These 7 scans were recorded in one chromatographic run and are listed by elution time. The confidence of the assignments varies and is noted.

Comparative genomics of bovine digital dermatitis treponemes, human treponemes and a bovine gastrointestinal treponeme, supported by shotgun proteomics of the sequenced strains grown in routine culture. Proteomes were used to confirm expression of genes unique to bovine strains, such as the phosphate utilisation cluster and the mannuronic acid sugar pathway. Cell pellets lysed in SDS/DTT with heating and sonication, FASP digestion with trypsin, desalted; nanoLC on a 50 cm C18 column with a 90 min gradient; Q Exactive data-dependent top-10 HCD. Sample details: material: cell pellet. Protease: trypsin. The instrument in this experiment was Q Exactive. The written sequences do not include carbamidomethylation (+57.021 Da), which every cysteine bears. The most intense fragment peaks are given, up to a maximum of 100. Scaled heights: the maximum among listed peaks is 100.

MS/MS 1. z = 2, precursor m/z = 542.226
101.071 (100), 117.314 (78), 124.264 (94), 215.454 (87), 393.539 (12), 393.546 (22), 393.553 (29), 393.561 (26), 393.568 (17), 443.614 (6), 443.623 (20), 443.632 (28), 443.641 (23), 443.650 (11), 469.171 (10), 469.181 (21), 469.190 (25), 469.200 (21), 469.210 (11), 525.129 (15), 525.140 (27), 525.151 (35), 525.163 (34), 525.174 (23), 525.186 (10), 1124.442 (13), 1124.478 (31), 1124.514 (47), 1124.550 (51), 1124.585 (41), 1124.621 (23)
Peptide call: no confident match
Measured neutral mass: 1082.437 Da

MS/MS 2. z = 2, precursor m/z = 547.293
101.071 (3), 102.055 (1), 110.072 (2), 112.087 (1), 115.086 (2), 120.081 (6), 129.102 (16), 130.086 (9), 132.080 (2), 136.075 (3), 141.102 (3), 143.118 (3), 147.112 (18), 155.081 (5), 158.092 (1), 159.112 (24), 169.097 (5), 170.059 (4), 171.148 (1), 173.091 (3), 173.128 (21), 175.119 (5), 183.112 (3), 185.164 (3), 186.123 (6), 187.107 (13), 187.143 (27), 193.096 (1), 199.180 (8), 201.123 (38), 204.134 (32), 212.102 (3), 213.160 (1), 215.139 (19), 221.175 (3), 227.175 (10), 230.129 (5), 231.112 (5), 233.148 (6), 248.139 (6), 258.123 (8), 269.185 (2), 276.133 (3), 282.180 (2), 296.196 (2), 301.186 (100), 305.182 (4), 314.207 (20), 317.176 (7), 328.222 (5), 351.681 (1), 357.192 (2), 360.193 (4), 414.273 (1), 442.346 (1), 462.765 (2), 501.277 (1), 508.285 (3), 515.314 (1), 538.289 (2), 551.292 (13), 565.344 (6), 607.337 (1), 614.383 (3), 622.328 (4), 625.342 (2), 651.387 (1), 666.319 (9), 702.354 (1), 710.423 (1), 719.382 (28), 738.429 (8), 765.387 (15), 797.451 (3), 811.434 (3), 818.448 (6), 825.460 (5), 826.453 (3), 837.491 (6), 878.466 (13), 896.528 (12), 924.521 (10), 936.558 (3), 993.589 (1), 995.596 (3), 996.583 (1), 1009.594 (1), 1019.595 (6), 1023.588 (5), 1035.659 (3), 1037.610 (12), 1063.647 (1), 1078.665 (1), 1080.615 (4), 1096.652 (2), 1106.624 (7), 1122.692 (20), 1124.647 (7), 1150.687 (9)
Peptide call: QFVPNSFVR
Assignment confidence: 0.85
Monoisotopic mass: 1092.5716 Da
Bond coverage: 5 of 8
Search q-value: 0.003
Protein match: Hemerythrin-like metal-binding domain-containing protein (HMPREF9195_00392, A0AA87NUE1)
Measured neutral mass: 1092.571 Da
Peak assignments: y6 719.38, b2-18 258.12, y7 818.45, a2 248.14, Imm-F 120.08, y1 175.12, y6^2+ 360.19, y5 622.33, y4 508.29, b2 276.13, a1 101.07, b3-18 357.19, prec-18^2+ 538.29, y6-17^2+ 351.68, Imm-R-17 112.09, y1-17 158.09, y6-17 702.35
Another precursor seems to contribute: VSSGIRPNLVVTIPGK [z=3] - y1 147.11, b2 187.11, y2 204.13, y3 301.19, y5 515.31, y6 614.38, b8 811.43, b9 924.52, b10 1023.59

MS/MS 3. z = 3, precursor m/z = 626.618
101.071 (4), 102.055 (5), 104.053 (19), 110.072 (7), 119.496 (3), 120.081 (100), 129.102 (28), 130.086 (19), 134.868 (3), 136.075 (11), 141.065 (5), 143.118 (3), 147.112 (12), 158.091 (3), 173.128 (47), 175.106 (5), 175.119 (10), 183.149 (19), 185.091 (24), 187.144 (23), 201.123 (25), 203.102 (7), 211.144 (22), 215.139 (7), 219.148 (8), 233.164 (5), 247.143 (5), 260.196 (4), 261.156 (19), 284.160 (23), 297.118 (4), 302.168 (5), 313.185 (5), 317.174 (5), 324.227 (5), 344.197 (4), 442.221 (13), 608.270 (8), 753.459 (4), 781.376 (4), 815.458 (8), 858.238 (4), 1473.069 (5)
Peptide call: TTVFLSDMNNFAEM(+15.99)NK
Assignment confidence: 0.85
Alternatives: TTVFLSDM(+15.99)NNFAEMNK (0.05)
The fragments leave the site open.
Monoisotopic mass: 1876.8335 Da
Bond coverage: 5 of 15
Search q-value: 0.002
Measured neutral mass: 1876.832 Da
Peak assignments under the best match: Imm-F 120.08, int. TV-28 173.13, y1-18 129.10, int. TV 201.12, b2-18 185.09, b3-18 284.16, y2 261.16, y1-17 130.09, Imm-M 104.05, y1 147.11, y5 608.27, int. VF-28 219.15, b2 203.10, a2 175.11, int. VF 247.14, b3 302.17, Imm-E 102.06

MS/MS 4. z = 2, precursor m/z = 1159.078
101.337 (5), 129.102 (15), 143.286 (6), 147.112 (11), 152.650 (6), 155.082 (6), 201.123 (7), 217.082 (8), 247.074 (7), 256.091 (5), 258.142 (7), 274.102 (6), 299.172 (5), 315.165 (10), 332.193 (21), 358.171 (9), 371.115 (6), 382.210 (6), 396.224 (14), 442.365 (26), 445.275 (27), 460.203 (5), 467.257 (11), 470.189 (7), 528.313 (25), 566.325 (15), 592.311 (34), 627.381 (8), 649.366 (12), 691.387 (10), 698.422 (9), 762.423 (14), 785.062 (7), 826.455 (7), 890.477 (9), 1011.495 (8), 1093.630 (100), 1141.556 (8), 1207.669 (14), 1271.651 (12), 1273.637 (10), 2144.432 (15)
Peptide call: MDSEGVNSLLNPGIQAVM(+15.99)IGQK
Assignment confidence: 0.90
Monoisotopic mass: 2316.1454 Da
Bond coverage: 8 of 21
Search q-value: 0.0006
Protein match: Multiple sugar transport system substrate-binding protein (HMPREF9195_01391, A0AA87NRL8)
Measured neutral mass: 2316.141 Da
Peak assignments: y11-64 1093.63, y5 592.31, y4 445.28, y5-64 528.31, y3 332.19, int. PGIQAV 566.33, y1-18 129.10, y12-64 1207.67, y7 762.42, int. PGIQ 396.22, y1 147.11, int. PGIQA 467.26, y3-17 315.17, y6 691.39, y8 890.48, int. GVNS 358.17, y7-64 698.42, y6-64 627.38, y2-17 258.14, b2 247.07, int. LNPG 382.21, int. SEG 274.10, int. SEG-18 256.09, int. GIQ 299.17

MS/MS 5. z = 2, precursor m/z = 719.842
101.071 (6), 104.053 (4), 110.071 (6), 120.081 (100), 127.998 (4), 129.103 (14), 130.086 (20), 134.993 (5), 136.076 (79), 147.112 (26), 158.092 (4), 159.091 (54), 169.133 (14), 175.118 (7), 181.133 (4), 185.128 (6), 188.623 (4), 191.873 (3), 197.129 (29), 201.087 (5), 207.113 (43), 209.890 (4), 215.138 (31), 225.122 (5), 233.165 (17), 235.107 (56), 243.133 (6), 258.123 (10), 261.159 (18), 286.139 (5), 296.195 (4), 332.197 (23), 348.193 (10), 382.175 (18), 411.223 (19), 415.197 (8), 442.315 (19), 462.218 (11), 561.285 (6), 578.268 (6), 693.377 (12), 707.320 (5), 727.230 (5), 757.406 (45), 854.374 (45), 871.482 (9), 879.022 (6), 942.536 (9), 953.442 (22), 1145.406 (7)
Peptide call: LDWAVFETGMGGR
Assignment confidence: 0.85
Monoisotopic mass: 1437.6711 Da
Bond coverage: 6 of 12
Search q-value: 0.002
Protein match: FolC protein (HMPREF9195_02283, A0AA87NQ41)
Measured neutral mass: 1437.669 Da
Peak assignments: Imm-F 120.08, Imm-W 159.09, y8 854.37, y9 953.44, b3 415.20, y1 175.12, y6 578.27, y7 707.32, y1-17 158.09, Imm-M 104.05
Another precursor seems to contribute: YAFLALPVVDAEK [z=2] - y1 147.11, b2 235.11, b3 382.18, y4 462.22, y5 561.29, y7 757.41

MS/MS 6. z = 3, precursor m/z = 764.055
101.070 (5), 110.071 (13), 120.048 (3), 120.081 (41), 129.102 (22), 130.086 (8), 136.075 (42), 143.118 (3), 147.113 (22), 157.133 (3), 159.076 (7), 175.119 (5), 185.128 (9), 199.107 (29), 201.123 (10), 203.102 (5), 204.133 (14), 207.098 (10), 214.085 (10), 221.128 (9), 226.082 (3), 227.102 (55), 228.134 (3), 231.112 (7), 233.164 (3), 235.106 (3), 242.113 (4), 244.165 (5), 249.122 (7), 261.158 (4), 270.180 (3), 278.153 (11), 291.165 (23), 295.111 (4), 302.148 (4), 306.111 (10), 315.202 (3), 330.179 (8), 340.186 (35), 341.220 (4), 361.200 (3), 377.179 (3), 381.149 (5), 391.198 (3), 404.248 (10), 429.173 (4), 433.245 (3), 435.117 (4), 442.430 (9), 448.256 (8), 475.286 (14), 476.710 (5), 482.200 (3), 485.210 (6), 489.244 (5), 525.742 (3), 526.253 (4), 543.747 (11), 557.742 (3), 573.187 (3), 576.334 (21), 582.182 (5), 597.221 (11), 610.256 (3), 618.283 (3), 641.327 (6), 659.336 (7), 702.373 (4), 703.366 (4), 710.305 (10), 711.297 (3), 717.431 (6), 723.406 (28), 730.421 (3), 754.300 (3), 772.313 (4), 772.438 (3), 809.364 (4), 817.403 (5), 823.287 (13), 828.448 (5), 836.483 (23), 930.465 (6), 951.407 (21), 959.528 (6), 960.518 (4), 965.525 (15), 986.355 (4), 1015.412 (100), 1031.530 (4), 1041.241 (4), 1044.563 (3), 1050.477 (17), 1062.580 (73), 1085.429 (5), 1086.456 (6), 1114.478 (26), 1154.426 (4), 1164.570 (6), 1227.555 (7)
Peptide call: unknown
Measured neutral mass: 2289.143 Da
Seems to contain ions of: TGM(+15.99)LSEHQDVLPELFTALSGK [z=3] - y1 147.11, b2 159.08, y2 204.13, y3 291.17, b3 306.11, y4 404.25, y5 475.29, y6 576.33, y7 723.41, y8 836.48, y9 965.53, b9 1015.41, y10 1062.58, b10 1114.48

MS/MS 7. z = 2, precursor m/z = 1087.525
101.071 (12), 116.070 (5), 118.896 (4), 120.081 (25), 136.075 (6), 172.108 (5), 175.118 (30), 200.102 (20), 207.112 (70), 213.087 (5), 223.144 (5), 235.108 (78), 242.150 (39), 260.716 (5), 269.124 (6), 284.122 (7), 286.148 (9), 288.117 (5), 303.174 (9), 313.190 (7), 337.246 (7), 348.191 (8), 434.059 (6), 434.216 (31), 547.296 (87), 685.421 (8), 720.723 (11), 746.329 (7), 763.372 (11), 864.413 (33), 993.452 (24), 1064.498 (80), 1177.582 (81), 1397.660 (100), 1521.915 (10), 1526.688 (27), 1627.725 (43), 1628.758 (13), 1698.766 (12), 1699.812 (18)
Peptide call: unassigned
Measured neutral mass: 2173.035 Da